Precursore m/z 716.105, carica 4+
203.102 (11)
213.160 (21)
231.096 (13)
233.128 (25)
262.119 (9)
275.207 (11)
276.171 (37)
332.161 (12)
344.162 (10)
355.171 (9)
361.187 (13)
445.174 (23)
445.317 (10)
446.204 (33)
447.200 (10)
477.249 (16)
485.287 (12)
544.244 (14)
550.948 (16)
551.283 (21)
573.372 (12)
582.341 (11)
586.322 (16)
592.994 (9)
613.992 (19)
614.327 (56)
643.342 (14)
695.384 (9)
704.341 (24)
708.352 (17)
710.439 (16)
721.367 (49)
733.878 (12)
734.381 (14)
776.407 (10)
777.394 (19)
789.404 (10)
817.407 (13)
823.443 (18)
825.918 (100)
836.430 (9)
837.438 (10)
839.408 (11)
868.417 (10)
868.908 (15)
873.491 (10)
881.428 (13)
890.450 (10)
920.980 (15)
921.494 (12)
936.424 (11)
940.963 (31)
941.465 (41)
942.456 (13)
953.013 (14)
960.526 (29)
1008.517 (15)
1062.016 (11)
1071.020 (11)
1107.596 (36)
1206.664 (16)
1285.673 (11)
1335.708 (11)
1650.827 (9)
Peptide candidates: {"FKPAYNPYTEPSMEVFSYHQGLKK": "99%"}
PTMs: none
Theoretical neutral mass: 2860.3894 Da
Cleavages seen: 16 of 23
Observed mass: 2860.391 Da
Order not fixed by the main ion series: F1-K2, P3-N6, P7-Y8, G21-L22
Peaks accounted for:
203.102 (11) internal-TE-CO
213.160 (21) none
231.096 (13) internal-TE
233.128 (25) none
262.119 (9) none
275.207 (11) y2
276.171 (37) b2
332.161 (12) internal-PAY
344.162 (10) none
355.171 (9) none
361.187 (13) b6^2
445.174 (23) internal-EPSM
445.317 (10) y4
446.204 (33) internal-PAYN
447.200 (10) none
477.249 (16) none
485.287 (12) none
544.244 (14) internal-PSMEV
550.948 (16) y14^3
551.283 (21) y14^3+i
573.372 (12) y5
582.341 (11) none
586.322 (16) none
592.994 (9) none
613.992 (19) none
614.327 (56) none
643.342 (14) none
695.384 (9) none
704.341 (24) b6-NH3
708.352 (17) none
710.439 (16) y6
721.367 (49) b6
733.878 (12) y12^2
734.381 (14) y12^2+i
776.407 (10) none
777.394 (19) y13^2
789.404 (10) none
817.407 (13) y14-NH3^2
823.443 (18) none
825.918 (100) y14^2
836.430 (9) none
837.438 (10) none
839.408 (11) none
868.417 (10) none
868.908 (15) b15-H2O^2
873.491 (10) y7
881.428 (13) y15-H2O^2
890.450 (10) y15^2
920.980 (15) none
921.494 (12) none
936.424 (11) none
940.963 (31) y16^2
941.465 (41) y16^2+i
942.456 (13) none
953.013 (14) none
960.526 (29) y8
1008.517 (15) none
1062.016 (11) y18-H2O^2
1071.020 (11) y18^2
1107.596 (36) y9
1206.664 (16) y10
1285.673 (11) none
1335.708 (11) y11
1650.827 (9) y14

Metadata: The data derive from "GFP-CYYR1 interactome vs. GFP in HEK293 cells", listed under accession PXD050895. Organism: Homo sapiens. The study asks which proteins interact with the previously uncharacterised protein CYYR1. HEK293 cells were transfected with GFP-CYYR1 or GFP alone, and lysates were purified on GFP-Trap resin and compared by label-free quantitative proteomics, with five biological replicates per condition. Digestion enzyme: trypsin. These are HCD spectra acquired on Q Exactive HF-X.